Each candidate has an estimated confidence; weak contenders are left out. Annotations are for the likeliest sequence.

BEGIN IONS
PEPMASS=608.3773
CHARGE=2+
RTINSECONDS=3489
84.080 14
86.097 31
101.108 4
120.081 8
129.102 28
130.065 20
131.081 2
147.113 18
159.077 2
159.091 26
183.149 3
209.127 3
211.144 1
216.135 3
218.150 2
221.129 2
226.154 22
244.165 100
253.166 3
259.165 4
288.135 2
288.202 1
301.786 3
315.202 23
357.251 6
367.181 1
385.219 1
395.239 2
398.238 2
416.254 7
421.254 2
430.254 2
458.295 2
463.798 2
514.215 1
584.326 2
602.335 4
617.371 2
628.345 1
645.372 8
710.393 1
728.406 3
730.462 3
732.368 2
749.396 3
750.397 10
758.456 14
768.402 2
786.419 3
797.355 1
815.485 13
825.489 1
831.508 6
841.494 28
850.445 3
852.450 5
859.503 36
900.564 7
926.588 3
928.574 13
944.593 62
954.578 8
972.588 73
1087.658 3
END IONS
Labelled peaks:
* 147.113 = y1
* 244.165 = y2
* 357.251 = y3
* 458.295 = y4
* 385.219 = b3
* 645.372 = b5
* 758.456 = b6
* 859.503 = b7
* 430.254 = b7^2+
* 972.588 = b8
* 129.102 = y1-18
* 226.154 = y2-18
* 253.166 = b2-17
* 628.345 = b5-17
* 841.494 = b7-18
* 421.254 = b7-18^2+
* 954.578 = b8-18
* 730.462 = a6
* 831.508 = a7
* 944.593 = a8
* 183.149 = internal LP-28
* 211.144 = internal LP
* 84.080 = immonium K-17
* 86.097 = immonium L/I
* 101.108 = immonium K
* 120.081 = immonium F
Interpretation: LRDFLLTLPK 99%
PTMs: none | Molecular formula: C58H98N14O14 | Theoretical neutral mass: 1214.7387 Da | Matched intensity: 72% | Bond coverage: 6 of 9 | Taxon: Sordaria macrospora | Order not fixed by the main ion series: L1-D3, F4-L5

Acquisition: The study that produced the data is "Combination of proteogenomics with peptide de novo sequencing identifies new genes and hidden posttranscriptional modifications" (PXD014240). Sampled organism(s): Sordaria macrospora. Recorded for this sample: strain: R19027 (wild type); genotype: wild type; genome: PRJNA391581; material: mycelium; time: 7 days; medium: BMM liquid medium; method: trypsin digestion, pH 8. enzyme=trypsin.